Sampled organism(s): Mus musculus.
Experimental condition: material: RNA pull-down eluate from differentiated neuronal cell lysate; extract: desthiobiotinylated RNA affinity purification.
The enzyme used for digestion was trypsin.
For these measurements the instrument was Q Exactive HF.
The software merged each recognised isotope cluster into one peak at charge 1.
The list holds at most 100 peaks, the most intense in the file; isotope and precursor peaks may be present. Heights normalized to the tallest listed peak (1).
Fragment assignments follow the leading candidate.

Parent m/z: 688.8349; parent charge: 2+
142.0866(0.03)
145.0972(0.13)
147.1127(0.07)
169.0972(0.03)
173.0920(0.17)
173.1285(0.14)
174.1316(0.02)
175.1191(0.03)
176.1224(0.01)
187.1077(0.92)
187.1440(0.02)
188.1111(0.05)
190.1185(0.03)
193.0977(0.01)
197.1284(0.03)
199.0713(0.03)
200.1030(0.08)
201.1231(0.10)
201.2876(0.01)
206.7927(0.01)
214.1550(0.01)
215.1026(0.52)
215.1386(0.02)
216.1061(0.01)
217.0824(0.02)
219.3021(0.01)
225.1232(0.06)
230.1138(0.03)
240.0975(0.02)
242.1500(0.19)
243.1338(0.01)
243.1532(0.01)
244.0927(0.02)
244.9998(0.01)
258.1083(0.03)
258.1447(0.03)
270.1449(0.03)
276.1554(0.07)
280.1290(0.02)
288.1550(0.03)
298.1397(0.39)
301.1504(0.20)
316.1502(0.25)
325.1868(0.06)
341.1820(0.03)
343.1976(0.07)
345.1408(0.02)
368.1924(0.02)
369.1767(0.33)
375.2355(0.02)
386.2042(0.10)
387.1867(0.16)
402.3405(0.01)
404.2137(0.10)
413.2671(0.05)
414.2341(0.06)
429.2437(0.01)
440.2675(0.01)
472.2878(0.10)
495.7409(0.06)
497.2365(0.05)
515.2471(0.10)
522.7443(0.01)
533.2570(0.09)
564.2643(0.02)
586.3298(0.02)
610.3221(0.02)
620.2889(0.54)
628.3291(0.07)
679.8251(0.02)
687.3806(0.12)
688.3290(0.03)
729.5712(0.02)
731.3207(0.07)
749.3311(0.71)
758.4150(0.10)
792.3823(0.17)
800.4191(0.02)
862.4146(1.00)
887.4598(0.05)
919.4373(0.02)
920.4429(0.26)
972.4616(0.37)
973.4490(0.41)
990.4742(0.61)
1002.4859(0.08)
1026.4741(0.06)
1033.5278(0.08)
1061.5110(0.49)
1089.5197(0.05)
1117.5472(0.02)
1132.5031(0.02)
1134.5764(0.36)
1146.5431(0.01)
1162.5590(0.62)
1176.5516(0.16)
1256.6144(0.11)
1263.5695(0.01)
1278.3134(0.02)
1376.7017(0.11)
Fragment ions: 147.1127 (y1); 276.1554 (y2); 404.2137 (y3); 533.2570 (y4); 620.2889 (y5); 749.3311 (y6); 862.4146 (y7); 990.4742 (y8); 495.7409 (y8²⁺); 1061.5110 (y9); 1162.5590 (y10); 215.1026 (b2); 316.1502 (b3); 387.1867 (b4); 515.2471 (b5); 628.3291 (b6); 973.4490 (b9); 258.1447 (y2-H2O); 386.2042 (y3-H2O); 731.3207 (y6-H2O); 972.4616 (y8-H2O); 522.7443 (y9-NH3²⁺); 298.1397 (b3-H2O); 369.1767 (b4-H2O); 497.2365 (b5-H2O); 610.3221 (b6-H2O); 187.1077 (a2); 288.1550 (a3); 679.8251 (parent-H2O²⁺); 145.0972 (internal TA-CO); 173.0920 (internal TA); 173.1285 (internal VT-CO); 199.0713 (internal ES-H2O); 200.1030 (internal AQ); 201.1231 (internal VT); 214.1550 (internal QL-CO); 215.1386 (internal LE-CO); 217.0824 (internal ES); 225.1232 (internal LE-H2O); 230.1138 (internal EQ-CO); 240.0975 (internal EQ-H2O); 242.1500 (internal QL); 243.1338 (internal LE); 258.1083 (internal EQ); 301.1504 (internal TAQ); 345.1408 (internal SEQ); 414.2341 (internal TAQL); 174.1316 (internal VT-CO isotope); 188.1111 (a2 isotope); 216.1061 (b2 isotope); 243.1532 (internal QL isotope)
Possible peptides:
- DVTAQLESEQEK | 0.90
Formula: C56H93N15O25; Calculated mass: 1375.6467 Da; Error: +6.2 ppm; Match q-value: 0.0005; Protein: Hyaluronan mediated motility receptor (Hmmr, Q00547); Species: Mus musculus; Neutral mass: 1375.655 Da; Order taken from the database: D1-V2